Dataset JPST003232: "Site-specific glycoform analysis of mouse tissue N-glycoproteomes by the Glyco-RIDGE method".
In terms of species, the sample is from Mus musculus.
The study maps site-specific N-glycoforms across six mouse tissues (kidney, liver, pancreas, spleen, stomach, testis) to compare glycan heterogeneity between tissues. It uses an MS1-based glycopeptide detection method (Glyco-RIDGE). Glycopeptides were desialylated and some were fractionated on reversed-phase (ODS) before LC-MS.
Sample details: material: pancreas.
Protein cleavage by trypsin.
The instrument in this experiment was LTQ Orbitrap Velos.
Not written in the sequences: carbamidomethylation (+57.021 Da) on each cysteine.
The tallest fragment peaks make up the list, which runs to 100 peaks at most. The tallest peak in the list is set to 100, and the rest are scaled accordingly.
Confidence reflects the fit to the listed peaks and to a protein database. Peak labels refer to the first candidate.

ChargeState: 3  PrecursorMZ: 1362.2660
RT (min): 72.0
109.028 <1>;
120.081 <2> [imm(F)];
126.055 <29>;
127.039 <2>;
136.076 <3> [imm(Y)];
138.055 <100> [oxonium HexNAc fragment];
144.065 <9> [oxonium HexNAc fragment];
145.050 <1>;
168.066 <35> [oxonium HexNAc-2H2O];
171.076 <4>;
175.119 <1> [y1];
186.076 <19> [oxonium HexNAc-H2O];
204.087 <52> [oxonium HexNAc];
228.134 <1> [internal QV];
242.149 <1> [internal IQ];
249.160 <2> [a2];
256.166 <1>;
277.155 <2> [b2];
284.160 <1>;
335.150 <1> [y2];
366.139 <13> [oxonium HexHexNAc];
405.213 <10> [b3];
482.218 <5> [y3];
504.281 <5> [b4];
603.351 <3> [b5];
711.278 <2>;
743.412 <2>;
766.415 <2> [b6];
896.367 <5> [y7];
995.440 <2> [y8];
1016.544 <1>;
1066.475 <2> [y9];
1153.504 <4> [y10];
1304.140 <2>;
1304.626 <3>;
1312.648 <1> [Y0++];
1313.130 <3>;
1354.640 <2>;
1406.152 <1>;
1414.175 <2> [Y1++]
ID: YIQVVYLHNNN[Glycan:HexNAc4Hex4]ISAVGQNDFCR (probable, 90%)
Modified residues: an N-glycan of composition HexNAc4Hex4 on N11 | Error: -3.1 ppm | Share of listed intensity explained: 84% | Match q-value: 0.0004 | Precursor neutral mass: 4083.776 Da